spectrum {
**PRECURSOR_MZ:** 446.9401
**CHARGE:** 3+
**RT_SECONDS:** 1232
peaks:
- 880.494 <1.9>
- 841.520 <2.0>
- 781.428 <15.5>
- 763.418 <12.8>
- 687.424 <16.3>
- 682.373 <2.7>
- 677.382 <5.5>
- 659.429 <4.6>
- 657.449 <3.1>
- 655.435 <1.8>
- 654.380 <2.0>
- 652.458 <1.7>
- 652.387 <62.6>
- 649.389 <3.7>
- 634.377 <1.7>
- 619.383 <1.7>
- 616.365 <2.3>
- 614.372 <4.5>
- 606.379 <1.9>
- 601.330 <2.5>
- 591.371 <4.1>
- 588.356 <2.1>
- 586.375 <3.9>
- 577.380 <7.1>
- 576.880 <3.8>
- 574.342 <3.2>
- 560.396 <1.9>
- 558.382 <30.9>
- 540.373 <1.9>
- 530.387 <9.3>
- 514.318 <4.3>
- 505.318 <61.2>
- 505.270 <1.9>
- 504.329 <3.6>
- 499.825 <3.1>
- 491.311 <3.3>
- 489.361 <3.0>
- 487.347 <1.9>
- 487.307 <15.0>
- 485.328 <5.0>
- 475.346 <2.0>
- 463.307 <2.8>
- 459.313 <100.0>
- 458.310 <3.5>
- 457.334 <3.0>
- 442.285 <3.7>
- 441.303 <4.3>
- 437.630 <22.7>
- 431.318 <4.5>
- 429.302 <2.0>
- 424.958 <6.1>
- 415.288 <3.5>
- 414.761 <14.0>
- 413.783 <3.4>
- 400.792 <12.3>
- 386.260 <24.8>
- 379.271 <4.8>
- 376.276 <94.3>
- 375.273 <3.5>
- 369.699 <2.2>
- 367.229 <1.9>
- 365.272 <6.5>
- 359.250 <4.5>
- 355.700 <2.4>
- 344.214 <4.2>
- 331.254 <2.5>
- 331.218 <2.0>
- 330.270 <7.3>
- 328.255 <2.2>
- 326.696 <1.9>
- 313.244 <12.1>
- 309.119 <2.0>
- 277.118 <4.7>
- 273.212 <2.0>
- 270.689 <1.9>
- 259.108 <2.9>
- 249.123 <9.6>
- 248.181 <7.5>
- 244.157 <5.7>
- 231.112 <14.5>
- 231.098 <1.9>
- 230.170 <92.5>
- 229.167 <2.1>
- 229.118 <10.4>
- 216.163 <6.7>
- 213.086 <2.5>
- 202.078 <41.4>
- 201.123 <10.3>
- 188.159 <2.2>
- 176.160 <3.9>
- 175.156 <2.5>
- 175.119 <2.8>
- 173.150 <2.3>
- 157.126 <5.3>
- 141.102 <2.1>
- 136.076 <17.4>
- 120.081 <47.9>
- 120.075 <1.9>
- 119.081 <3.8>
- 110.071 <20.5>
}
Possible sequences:
  SLK(+229.16)EFEK(+229.16) (confidence 0.95)
PTMs: a TMT 6/10/11-plex tag on K3 and a TMT 6/10/11-plex tag on K7 | Elemental formula: C56[13C]8H105N11[15N]2O17 | Precursor mass error: +1.8 ppm | Bonds covered: 5 of 6 | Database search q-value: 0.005 | Precursor neutral mass: 1337.798 Da | Order taken from the database: S1-L2
Fragment ions: F immonium (120.081); b2 (201.123); cleaved tag (230.170); y2-H2O(2+) (244.157); b3-H2O(2+) (270.689); y3(2+) (326.696); b4(2+) (344.214); y1-NH3 (359.250); y1 (376.276); y2-H2O (487.307); y2 (505.318); a3 (530.387); b3-H2O (540.373); b3 (558.382); y3-H2O (634.377); y3 (652.387); a4 (659.429); b4 (687.424); y4-H2O (763.418); y4 (781.428)

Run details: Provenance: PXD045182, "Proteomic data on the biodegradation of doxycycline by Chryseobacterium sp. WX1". Species: Chryseobacterium sp. P567. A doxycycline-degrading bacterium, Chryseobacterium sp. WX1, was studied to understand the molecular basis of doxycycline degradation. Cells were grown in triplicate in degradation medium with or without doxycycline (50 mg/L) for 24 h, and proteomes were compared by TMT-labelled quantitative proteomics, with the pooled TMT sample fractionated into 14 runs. The sample: strain: WX1; material: cells; time: 24 h; medium: doxycycline degradation medium. Proteins were digested with trypsin. The instrument was Orbitrap Exploris 480, and the fragmentation method was HCD.